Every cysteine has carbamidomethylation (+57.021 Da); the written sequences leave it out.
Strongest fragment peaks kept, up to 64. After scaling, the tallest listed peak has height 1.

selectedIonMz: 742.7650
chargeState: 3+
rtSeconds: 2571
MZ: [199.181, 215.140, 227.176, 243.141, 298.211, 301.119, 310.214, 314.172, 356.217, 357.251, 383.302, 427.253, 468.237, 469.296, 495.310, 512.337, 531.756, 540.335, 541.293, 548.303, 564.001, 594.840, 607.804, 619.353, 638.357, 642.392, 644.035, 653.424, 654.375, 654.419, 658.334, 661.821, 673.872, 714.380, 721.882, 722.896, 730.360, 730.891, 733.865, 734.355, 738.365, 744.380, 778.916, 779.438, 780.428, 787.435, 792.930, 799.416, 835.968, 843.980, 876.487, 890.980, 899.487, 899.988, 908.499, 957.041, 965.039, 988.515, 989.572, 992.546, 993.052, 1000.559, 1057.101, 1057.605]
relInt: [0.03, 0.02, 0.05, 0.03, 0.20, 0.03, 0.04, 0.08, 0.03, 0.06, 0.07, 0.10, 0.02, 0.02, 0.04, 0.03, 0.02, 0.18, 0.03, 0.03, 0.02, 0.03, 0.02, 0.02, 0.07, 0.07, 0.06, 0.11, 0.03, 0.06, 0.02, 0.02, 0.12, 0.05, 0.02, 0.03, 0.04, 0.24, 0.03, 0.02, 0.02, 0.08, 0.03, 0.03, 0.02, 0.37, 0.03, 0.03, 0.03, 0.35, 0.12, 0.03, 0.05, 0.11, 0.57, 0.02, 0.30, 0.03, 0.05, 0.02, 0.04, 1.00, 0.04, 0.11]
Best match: ILAIELLNASQAIAYREPLK
Probability correct: 99%
Elemental formula: C102H172N26O29
Intensity explained: 77%
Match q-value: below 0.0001
Precursor neutral mass: 2225.273 Da
Stretches of unproven order: Q11-A12, A14-Y15, R16-E17, P18-K20
Ions assigned: {"y3": 357.251, "y5": 642.392, "y7": 876.487, "y8": 989.572, "y10++": 594.840, "y11++": 638.357, "y12++": 673.872, "y13++": 730.891, "y14++": 787.435, "y15++": 843.980, "y16++": 908.499, "y17++": 965.039, "y18++": 1000.559, "y19++": 1057.101, "b2": 227.176, "b3": 298.211, "b5": 540.335, "b6": 653.424, "y13-H2O++": 721.882, "y14-NH3++": 778.916, "y16-H2O++": 899.487, "y16-NH3++": 899.988, "a2": 199.181, "int(AIE)": 314.172, "int(IEL)": 356.217, "int(LAIE)": 427.253}

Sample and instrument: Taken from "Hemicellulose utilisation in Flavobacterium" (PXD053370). Sample: Flavobacterium sp. F52. Sample conditions: strain: DSM2064 (UW101); material: whole cells; medium: minimal A medium with glucose. The peptides result from digestion with trypsin. Acquisition was done on Orbitrap Fusion.